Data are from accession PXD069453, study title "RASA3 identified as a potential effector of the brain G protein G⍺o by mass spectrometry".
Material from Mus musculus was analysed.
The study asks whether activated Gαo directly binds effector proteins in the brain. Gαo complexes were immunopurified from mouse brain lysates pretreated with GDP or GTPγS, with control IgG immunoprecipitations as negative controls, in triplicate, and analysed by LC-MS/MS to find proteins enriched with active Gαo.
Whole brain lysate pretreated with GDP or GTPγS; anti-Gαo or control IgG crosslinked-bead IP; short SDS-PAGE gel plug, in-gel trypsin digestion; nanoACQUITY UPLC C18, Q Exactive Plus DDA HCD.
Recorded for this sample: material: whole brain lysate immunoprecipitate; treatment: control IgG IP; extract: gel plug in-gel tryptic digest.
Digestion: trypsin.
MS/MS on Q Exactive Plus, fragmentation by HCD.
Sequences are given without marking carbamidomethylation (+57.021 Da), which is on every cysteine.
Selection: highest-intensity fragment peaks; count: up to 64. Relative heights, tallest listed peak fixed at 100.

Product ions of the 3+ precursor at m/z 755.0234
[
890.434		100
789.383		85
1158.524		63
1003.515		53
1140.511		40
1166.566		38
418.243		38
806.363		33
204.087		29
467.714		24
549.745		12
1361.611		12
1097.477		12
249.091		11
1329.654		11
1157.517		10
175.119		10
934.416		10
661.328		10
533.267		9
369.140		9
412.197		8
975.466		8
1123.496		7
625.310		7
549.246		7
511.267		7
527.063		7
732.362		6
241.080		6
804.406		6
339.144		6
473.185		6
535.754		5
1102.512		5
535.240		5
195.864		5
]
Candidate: M(+15.99)TSHPVHQYYLTGAQDGSVR (prob. 99%)
Formula: C97H147N29O32S
Share of listed intensity explained: 65%
Backbone bonds with an ion: 13 of 19
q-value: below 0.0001
Protein match: DmX-like protein 2 (Dmxl2, Q8BPN8)
Residues: 2765-2784
Measured neutral mass: 2262.048 Da
Order taken from the database: M1-T2, S3-H4, P5-H7, G17-V19
Matched peaks:
mz,ion
175.119,y(1)
249.091,b(2)
418.243,y(4)
467.714,b(8)++
473.185,b(4)
533.267,y(5)
549.246,b(9)++
625.310,int(PVHQY)
661.328,y(6)
732.362,y(7)
789.383,y(8)
806.363,b(7)
890.434,y(9)
934.416,b(8)
1003.515,y(10)
1097.477,b(9)
1166.566,y(11)
1329.654,y(12)